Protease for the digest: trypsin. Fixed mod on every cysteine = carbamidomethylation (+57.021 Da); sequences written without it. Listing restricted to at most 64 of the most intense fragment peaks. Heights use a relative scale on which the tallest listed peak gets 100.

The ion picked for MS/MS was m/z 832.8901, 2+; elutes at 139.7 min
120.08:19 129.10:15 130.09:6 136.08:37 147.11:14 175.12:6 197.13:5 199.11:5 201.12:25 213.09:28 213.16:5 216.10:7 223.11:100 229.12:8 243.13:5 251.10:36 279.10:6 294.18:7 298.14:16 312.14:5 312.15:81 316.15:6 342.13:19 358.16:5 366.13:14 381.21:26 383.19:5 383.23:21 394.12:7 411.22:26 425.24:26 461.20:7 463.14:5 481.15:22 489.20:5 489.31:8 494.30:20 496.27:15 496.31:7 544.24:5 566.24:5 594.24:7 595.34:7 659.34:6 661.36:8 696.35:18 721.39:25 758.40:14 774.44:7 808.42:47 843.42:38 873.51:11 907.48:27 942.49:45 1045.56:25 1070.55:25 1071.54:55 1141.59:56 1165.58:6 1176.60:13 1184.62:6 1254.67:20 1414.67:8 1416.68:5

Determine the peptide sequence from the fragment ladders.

Precursor neutral mass is 1663.766 Da (m/z 832.8901, charge state 2+).

The y-ion series, read from the C-terminus, with a start of 19.018 (water plus a proton):
y1 147.11: +128.09 = K
y2 294.18: +147.07 = F
y3 381.21: +87.03 = S
y4 494.30: +113.09 = L/I
y6 696.35: +202.05 = a gap (could be D + S, in either order)
y7 843.42: +147.07 = F
y8 942.49: +99.07 = V
y9 1071.54: +129.05 = E
y10 1184.62: +113.08 = L/I
y12 1414.67: +230.05 = perhaps D + D
Subtracting the last y ion from MH+: 250.10 = a gap (could be S + Y, in either order)

b series read N-terminus first; origin at a proton (1.007):
b2 251.10: +250.09 = a gap (could be S + Y, in either order)
b3 366.13: +115.03 = D
b4 481.15: +115.02 = D
b5 594.24: +113.09 = L/I

These steps get as far as <gap 250.09>DDLEVF<gap 202.05>LSFK, leaving the gaps open. Leu and Ile weigh the same, so both are written L.

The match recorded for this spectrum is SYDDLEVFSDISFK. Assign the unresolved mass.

- SY: calculated 250.095, observed 250.09
- SD: calculated 202.059, observed 202.05
The whole peptide comes to 1663.762 Da, against 1663.766 measured.

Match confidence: almost certain, 99%
Ions assigned:
- y(1), 147.11
- y(2), 294.18
- y(3), 381.21
- y(4), 494.30
- y(6), 696.35
- y(7), 843.42
- y(8), 942.49
- y(9), 1071.54
- y(10), 1184.62
- y(12), 1414.67
- b(2), 251.10
- b(3), 366.13
- b(4), 481.15
- b(5), 594.24
- y(1)-H2O, 129.10
- y(1)-NH3, 130.09
- b(4)-H2O, 463.14
- a(2), 223.11
- a(5), 566.24
- int. IS, 201.12
- int. DL, 229.12
- int. LE, 243.13
- int. YD, 279.10
- int. SDI-H2O, 298.14
- int. SDI, 316.15
- int. DLE, 358.16
- int. YDD, 394.12
- immonium F, 120.08
- immonium Y, 136.08